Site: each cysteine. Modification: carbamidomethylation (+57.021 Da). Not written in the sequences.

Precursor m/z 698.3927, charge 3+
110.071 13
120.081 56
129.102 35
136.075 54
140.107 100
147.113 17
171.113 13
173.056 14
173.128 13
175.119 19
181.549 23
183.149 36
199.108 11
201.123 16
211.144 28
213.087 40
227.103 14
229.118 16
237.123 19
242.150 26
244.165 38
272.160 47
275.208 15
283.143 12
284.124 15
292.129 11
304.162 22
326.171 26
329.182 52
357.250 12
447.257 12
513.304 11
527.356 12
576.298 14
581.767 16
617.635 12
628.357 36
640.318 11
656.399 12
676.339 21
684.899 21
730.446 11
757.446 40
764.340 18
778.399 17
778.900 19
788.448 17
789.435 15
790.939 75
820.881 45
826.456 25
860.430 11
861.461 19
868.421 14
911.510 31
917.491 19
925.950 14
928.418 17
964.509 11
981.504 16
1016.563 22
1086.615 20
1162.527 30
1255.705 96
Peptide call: SK[Propionyl]GLAPDLPEDLYHLIKK
Chance of being right: 40%
Could also be: something unlisted (60%)
Neutral mass: 2092.156 Da
Annotated peaks: y(1) 147.113 | y(2) 275.208 | y(10) 1255.705 | y(10)(2+) 628.357 | y(11)(2+) 684.899 | y(13)(2+) 790.939 | y(14)(2+) 826.456 | y(16)(2+) 911.510 | b(2) 272.160 | b(3) 329.182 | b(5) 513.304 | y(1)-18 129.102 | a(2) 244.165 | int. GLA 242.150 | int. APD 284.124 | int. PDL 326.171 | Imm-H 110.071 | Imm-Y 136.075

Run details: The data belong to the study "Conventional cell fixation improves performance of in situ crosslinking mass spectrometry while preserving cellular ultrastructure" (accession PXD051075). The study covers Escherichia coli and Homo sapiens. Experimental condition: strain: A549; material: cells; treatment: 4% formaldehyde fixation; dose: 1 mM labeling reagent; time: 30 min labeling; medium: Ham's F-12K with 10% FBS. Proteolytic enzyme: trypsin. These are HCD spectra acquired on Orbitrap Eclipse.